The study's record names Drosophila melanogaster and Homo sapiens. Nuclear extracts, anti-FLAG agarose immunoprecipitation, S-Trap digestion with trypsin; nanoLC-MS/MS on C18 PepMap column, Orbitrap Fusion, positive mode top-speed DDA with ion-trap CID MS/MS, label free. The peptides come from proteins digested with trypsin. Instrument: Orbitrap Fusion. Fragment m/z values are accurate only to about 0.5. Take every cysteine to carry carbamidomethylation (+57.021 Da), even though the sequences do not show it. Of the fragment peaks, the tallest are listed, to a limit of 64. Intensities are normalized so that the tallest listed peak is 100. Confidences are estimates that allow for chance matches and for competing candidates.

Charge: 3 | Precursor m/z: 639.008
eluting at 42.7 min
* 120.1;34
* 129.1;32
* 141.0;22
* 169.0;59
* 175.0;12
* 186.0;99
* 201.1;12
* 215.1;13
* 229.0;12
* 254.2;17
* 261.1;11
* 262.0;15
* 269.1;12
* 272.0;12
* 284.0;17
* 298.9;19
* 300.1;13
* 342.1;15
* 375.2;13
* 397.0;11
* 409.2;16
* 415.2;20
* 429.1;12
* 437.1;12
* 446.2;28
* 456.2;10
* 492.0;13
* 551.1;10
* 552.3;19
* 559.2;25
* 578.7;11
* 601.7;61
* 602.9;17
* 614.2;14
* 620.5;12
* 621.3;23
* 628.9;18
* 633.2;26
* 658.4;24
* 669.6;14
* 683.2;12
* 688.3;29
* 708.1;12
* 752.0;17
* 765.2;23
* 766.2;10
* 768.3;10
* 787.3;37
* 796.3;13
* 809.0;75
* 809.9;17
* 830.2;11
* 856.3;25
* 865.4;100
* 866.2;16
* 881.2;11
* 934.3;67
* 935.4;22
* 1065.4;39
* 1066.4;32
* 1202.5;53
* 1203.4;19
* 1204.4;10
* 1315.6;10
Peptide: GQIDSVIHMFVELALSR [secure]
Calculated monoisotopic mass: 1914.0033 Da; Matched intensity: 63%; Cleavages seen: 14 of 16; Taxon: Drosophila melanogaster; Observed mass: 1914.002 Da; Order taken from the database: G1-Q2, D4-S5
Ions assigned: y1 at 175.0, y2 at 262.0, y3 at 375.2, y4 at 446.2, y5 at 559.2, y6 at 688.3, y7 at 787.3, y8 at 934.3, y9 at 1065.4, y10 at 1202.5, y10 2+ at 601.7, y11 at 1315.6, y11 2+ at 658.4, y12 2+ at 708.1, y14 2+ at 809.0, y15 2+ at 865.4, b2 at 186.0, b3 at 298.9, b11 2+ at 614.2, y4-NH3 at 429.1, y15-H2O 2+ at 856.3, b2-NH3 at 169.0, b4-NH3 at 397.0, immonium F at 120.1, y8 isotope at 935.4, y9 isotope at 1066.4, y10 isotope at 1203.4